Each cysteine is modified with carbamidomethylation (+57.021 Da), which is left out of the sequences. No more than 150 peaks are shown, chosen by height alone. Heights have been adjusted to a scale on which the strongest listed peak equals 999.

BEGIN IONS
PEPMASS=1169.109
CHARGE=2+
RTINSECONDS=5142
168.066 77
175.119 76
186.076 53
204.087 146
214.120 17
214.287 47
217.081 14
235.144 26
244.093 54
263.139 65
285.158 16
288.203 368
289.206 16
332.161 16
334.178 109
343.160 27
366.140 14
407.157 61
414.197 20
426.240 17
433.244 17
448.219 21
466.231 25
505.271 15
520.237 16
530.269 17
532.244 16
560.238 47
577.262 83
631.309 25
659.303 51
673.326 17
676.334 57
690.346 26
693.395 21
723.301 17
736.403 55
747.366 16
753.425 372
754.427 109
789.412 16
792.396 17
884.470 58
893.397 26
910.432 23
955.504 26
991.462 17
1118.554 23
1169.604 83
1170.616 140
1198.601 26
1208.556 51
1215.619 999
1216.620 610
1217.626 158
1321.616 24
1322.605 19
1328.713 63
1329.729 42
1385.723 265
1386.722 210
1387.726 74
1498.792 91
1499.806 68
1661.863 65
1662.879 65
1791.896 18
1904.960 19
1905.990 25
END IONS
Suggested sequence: VYAVNEYLGIPYAMPPVGDLR
Certainty: good, 90%
Elemental formula: C109H165N25O30S
Calculated mass: 2336.1875 Da
Bond coverage: 14 of 20
Taxon: Dreissena polymorpha
Observed mass: 2336.203 Da
Assigned peaks: 175.119 is y1+, 214.120 is internal VN, 235.144 is a2+, 244.093 is internal NE, 263.139 is b2+, 285.158 is internal AVN, 288.203 is y2+, 289.206 is y2+ iso1, 332.161 is internal PYA, 334.178 is b3+, 343.160 is internal VNE, 407.157 is internal NEY, 414.197 is internal AVNE, 433.244 is b4+, 448.219 is internal YAVN, 466.231 is internal PPVGD, 520.237 is internal NEYL, 530.269 is b5-NH3+, 659.303 is b6-NH3+, 676.334 is b6+, 736.403 is y7-NH3+, 753.425 is y7+, 754.427 is y7+ iso1, 884.470 is y8+, 955.504 is y9+, 1118.554 is y10+, 1198.601 is y11-NH3+, 1215.619 is y11+, 1216.620 is y11+ iso1, 1217.626 is y11+ iso2, 1328.713 is y12+, 1385.723 is y13+, 1386.722 is y13+ iso1, 1387.726 is y13+ iso2, 1498.792 is y14+, 1499.806 is y14+ iso1, 1661.863 is y15+, 1662.879 is y15+ iso1, 1904.960 is y17+

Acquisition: Derived from Dreissena polymorpha. Proteolysis was carried out with trypsin. Analysis was carried out on Q Exactive HF.